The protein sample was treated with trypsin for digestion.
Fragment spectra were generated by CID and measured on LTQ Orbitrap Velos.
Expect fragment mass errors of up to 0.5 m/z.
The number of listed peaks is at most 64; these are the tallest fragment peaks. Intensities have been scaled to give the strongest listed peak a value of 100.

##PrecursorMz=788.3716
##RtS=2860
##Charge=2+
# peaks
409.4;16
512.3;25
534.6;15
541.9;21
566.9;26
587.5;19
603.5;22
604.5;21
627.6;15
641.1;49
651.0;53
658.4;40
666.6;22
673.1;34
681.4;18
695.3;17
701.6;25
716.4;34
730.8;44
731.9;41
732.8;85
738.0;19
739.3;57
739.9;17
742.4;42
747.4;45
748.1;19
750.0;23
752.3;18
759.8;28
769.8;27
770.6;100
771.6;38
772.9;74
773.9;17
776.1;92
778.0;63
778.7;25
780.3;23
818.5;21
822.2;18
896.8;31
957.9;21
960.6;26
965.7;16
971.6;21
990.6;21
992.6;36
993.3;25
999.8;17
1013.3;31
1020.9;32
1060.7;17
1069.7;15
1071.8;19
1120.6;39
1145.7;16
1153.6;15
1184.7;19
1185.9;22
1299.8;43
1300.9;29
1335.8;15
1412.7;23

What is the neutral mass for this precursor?
Evaluating 2 × (m/z − 1.00728) gives 1574.729 Da.

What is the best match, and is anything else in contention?
IKTIQGEEGDLDEE
Posterior probability: 99%

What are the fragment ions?
  770.6 b7
  771.6 b7 iso1
  992.6 y9
  1071.8 b10
  1120.6 y10
  1184.7 b11
  1299.8 b12
  1300.9 b12 iso1

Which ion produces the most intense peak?
Assignment for m/z 770.6: b7, i.e. the first 7 residues (IKTIQGE), charge 1+.